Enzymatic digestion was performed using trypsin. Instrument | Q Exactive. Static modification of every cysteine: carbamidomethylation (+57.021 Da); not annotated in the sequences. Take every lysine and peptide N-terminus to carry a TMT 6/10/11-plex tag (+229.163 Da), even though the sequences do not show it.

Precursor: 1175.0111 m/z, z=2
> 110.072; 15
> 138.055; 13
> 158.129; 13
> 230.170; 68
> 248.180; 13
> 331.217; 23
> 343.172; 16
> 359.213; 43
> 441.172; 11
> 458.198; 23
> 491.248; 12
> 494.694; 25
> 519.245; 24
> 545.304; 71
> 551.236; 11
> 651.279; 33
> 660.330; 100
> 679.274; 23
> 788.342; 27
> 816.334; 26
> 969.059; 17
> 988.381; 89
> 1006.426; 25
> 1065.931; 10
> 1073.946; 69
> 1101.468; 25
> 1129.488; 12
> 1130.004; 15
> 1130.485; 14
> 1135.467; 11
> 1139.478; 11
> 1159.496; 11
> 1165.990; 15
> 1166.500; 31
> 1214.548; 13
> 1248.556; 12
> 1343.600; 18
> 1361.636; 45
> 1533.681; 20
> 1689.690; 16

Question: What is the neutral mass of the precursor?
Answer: Mass (neutral) 2348.008 Da, computed as (m/z − 1.00728) × 2.

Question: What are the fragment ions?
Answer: 545.304 = y5+ | 660.330 = y6+ | 1006.426 = y9+ | 1135.467 = y10+ | 1248.556 = y11+ | 1361.636 = y12+ | 1533.681 = y14+ | 359.213 = b1+ | 519.245 = b2+ | 679.274 = b3+ | 816.334 = b4+ | 988.381 = b6+ | 1101.468 = b7+ | 1214.548 = b8+ | 1343.600 = b9+ | 1689.690 = b12+ | 1073.946 = b16++ | 1130.485 = b17++ | 331.217 = a1+ | 491.248 = a2+ | 651.279 = a3+ | 788.342 = a4+ | 1166.500 = precursor-NH3++ | 343.172 = DRA internal | 458.198 = ADDR internal | 110.072 = H immonium | 230.170 = tag ion

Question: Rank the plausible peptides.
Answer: ECCHGDLLECADDRADLA
Match confidence: very high

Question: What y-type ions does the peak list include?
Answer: y5, y6, y9, y10, y11, y12 and y14.